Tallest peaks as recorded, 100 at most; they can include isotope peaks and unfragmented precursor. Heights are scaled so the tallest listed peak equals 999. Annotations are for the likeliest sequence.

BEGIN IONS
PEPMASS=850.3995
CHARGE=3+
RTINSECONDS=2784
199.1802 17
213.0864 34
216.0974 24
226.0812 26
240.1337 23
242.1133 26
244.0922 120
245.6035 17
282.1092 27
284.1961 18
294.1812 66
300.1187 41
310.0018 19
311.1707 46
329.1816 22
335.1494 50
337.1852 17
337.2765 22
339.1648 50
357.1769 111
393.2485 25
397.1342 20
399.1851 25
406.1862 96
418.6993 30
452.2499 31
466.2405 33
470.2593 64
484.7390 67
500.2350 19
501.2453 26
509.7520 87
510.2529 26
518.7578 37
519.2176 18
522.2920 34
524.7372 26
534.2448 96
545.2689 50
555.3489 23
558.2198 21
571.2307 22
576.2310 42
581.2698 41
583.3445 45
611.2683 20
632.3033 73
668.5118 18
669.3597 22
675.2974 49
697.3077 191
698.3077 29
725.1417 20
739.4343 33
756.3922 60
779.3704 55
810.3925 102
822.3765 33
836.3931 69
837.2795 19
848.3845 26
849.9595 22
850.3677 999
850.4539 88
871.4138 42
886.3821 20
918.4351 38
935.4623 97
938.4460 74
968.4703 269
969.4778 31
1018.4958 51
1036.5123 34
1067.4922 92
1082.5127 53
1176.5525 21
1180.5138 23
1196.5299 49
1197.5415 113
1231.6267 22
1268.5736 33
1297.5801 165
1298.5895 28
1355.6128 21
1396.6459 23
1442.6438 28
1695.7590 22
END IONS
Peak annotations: 242.1133 internal PSG, 282.1092 internal PDS-H2O, 294.1812 y_2, 300.1187 internal PDS, 329.1816 internal GVTA, 337.1852 b_4-H2O, 393.2485 y_3, 484.7390 y_8++, 519.2176 internal PSGYN, 522.2920 y_4, 576.2310 internal PDSFE, 632.3033 b_6, 669.3597 y_5, 675.2974 internal PDSFEV, 756.3922 y_6, 779.3704 b_7, 836.3931 b_8, 871.4138 y_7, 918.4351 b_9-NH3, 935.4623 b_9, 968.4703 y_8, 969.4778 y_8 M+1, 1018.4958 b_10-H2O, 1036.5123 b_10, 1082.5127 y_9, 1180.5138 y_10-NH3, 1197.5415 y_10, 1268.5736 y_11, 1355.6128 y_12, 1442.6438 y_13
Sequence: LPSGYNFGVTASSADNPDSFEVFK
Confidence: very high, 99%
Monoisotopic mass: 2548.1758 Da
Precursor mass error: +0.3 ppm
Share of listed intensity explained: 31%
Measured neutral mass: 2548.177 Da
Order not fixed by the main ion series: L1-N6, F23-K24

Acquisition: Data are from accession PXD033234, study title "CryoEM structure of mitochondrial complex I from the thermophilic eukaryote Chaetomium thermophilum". The sample was obtained from Thermochaetoides thermophila. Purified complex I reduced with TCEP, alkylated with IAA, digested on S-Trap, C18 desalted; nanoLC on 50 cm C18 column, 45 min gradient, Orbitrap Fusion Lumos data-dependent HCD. Recorded for this sample: material: purified mitochondrial complex I. Proteins were proteolysed with trypsin. Instrument = Orbitrap Fusion Lumos; fragmentation = HCD.